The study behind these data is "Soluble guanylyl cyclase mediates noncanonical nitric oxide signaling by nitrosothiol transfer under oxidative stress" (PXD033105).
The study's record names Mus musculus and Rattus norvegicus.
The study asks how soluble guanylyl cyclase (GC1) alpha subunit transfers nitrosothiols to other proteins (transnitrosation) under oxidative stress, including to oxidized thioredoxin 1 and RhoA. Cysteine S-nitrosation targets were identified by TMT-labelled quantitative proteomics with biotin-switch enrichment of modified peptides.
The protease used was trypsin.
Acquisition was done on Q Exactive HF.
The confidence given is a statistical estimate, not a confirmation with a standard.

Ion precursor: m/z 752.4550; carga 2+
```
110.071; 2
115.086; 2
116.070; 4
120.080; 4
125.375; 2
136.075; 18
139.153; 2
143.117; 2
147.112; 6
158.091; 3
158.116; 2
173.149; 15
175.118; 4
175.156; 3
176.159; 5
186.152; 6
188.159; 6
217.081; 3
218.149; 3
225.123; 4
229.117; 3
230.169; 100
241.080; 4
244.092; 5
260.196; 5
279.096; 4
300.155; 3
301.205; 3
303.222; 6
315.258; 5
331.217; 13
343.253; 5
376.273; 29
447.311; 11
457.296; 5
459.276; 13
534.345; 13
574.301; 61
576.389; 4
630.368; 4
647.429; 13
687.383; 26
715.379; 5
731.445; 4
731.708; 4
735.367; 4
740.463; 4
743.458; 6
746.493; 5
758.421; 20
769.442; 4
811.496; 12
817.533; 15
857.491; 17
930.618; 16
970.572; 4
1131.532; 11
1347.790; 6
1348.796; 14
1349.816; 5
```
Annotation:
376.27  y1+
447.31  y2+
534.35  y3+
647.43  y4+
746.49  y5+
817.53  y6+
930.62  y7+
331.22  b1+
459.28  b2+
574.30  b3+
687.38  b4+
758.42  b5+
857.49  b6+
970.57  b7+
457.30  y7-NH3++
303.22  a1+
743.46  p-H2O++
229.12  internal DI
244.09  internal QD
300.16  internal DIA
230.17  tag ion
Candidate peptides:
1. [+229.1629]-TQDIAVISAK[+229.1629]	0.99
Mods: a TMT 6/10/11-plex tag on the N-terminus and a TMT 6/10/11-plex tag on K10; Monoisotopic mass: 1502.9074 Da; Explained intensity: 65%; Bonds covered: 9 of 9; Order not fixed by the main ion series: none